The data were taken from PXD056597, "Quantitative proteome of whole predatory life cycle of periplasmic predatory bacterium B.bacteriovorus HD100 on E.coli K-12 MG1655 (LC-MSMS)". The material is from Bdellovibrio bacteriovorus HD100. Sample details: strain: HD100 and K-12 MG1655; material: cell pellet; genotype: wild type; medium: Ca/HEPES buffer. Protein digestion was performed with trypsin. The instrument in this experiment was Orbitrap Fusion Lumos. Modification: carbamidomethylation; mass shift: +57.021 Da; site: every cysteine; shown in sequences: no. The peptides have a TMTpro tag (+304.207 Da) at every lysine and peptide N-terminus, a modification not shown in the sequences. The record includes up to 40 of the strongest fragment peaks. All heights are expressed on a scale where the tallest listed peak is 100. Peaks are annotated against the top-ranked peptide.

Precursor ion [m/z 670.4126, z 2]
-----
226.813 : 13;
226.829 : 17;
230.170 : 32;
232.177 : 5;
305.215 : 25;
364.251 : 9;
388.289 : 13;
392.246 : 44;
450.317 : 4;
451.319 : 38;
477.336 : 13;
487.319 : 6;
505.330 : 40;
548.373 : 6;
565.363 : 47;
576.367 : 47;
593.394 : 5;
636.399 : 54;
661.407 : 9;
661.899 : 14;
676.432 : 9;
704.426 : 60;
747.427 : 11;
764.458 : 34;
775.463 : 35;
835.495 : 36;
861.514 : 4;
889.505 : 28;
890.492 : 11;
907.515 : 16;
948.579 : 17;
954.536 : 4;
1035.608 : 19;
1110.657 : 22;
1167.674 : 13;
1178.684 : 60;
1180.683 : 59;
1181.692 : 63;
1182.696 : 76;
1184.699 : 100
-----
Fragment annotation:
- 704.426: b4
- 636.399: y3
- 576.367: b3
- 565.363: y2
- 392.246: b1
- 505.330: b2
- 451.319: y1
- 835.495: y5
- 775.463: b5
- 764.458: y4
- 889.505: b6
- 305.215: tag ion
- 948.579: y6
- 661.899: parent-NH3²⁺
- 477.336: a2
- 747.427: y4-NH3
- 661.407: parent-H2O²⁺
- 364.251: a1
- 676.432: a4
- 548.373: a3
- 487.319: b2-H2O
- 861.514: a6
Top hit: SLAQANK
Certainty: confident
Modifications: only the fixed ones; Chemical formula: C46[13C]14H104N12[15N]4O17; Mass error: -0.7 ppm; Explained intensity: 52%; Bonds covered: 6 of 6; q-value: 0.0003; Protein: Uncharacterized protein (Bd1072, Q6MP00); Protein positions: 2-8; Neutral mass: 1338.811 Da; Stretches of unproven order: none